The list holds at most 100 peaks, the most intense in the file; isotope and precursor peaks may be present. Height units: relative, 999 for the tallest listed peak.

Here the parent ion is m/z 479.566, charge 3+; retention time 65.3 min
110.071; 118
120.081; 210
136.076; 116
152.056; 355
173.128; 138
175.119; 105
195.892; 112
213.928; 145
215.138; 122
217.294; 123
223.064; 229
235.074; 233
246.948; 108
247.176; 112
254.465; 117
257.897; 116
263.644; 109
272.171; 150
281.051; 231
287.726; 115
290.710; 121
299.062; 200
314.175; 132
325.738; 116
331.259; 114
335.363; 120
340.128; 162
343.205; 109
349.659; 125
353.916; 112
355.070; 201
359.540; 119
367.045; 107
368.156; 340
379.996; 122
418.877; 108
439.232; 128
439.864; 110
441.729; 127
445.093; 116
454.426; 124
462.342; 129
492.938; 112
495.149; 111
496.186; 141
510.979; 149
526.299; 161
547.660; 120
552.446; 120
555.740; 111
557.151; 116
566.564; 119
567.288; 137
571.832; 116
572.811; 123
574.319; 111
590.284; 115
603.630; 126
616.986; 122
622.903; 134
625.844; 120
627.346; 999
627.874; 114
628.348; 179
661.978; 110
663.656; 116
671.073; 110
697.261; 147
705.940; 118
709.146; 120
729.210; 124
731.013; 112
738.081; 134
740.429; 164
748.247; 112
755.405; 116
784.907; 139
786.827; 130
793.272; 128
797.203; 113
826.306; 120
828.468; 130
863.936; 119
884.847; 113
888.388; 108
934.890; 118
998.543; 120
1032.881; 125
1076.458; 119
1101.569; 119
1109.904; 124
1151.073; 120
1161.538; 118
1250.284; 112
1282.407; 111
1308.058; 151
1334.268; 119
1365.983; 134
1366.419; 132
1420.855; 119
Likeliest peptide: M[Oxidation]SNFNSITEHLK (confidence 0.90)
Elemental formula: C61H97N17O21S; Theoretical neutral mass: 1435.6766 Da; Explained intensity: 18%
Peak labels:
m/z 110.071: imm. H
m/z 120.081: imm. F
m/z 235.074: b2
m/z 314.175: y5^2
m/z 496.186: b4
m/z 526.299: y4
m/z 627.346: y5
m/z 628.348: y5 M+1
m/z 697.261: b6
m/z 740.429: y6

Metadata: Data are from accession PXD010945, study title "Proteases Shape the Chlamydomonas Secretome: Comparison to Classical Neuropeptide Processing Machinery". The sample was obtained from Chlamydomonas reinhardtii. Experimental condition: material: soluble secretome of mating gametes; extract: SDS-PAGE gel slice, tryptic digest. Proteolysis was carried out with trypsin. Acquired on Orbitrap Fusion.